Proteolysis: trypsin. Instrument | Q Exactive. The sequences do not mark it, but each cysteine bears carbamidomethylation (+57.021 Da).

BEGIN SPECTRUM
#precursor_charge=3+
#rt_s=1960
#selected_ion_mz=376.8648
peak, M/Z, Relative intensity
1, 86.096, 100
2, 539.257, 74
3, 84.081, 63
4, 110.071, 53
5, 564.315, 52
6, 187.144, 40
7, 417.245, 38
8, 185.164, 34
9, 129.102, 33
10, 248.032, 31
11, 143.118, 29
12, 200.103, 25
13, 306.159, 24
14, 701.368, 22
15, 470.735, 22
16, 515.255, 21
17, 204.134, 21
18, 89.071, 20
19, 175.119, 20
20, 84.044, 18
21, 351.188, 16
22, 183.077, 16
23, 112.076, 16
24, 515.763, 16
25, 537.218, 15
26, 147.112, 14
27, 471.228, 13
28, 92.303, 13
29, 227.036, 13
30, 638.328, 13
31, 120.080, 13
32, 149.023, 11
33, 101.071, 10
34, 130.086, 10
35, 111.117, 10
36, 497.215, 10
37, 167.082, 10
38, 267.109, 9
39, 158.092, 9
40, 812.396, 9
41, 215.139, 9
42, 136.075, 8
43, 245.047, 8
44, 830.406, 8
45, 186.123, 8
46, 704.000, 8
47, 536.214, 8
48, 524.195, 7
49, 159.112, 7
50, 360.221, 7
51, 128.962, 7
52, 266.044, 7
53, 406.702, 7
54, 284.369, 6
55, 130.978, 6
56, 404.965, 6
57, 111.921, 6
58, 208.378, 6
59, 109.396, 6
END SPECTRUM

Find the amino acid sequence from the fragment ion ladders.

The neutral mass is 1127.573 Da for the 3+ precursor at m/z 376.8648.

The y ladder begins at 19.018 (water plus a proton) and is read from the C-terminus:
y1 147.112: +128.094 = K
y2 204.134: +57.022 = G
y(n) 360.221: +156.087 = a gap that may be R, or G + V (this step gives no order)
y(n) 417.245: +57.024 = G
y(n) 564.315: +147.070 = F
y(n) 701.368: +137.053 = H
y(n) 830.406: +129.038 = E
Whole peptide (MH+) minus the last y ion: 298.17 = unidentified residues

Combined: (298.17 Da)EHFG(156.087 Da)GK. These steps give only the mass of each gap.

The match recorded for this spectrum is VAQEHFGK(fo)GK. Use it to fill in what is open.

The gap of 298.17 is VAQ, calculated 298.164.
The gap of 156.087 is K(fo), calculated 156.090.
Whole peptide: calculated 1127.572 Da, measured 1127.573.

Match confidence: 0.90
Fragment matches: 84.04 immonium E-H2O; 84.08 immonium K-NH3; 101.07 immonium Q; 110.07 immonium H; 120.08 immonium F; 129.10 y1-H2O; 130.09 y1-NH3; 143.12 a2; 147.11 y1; 186.12 y2-H2O; 204.13 y2; 351.19 y6²⁺; 360.22 y3; 406.70 y7-H2O²⁺; 417.25 y4; 470.74 y8-H2O²⁺; 471.23 y8-NH3²⁺; 515.26 y9²⁺; 564.32 y5; 701.37 y6; 812.40 y7-H2O; 830.41 y7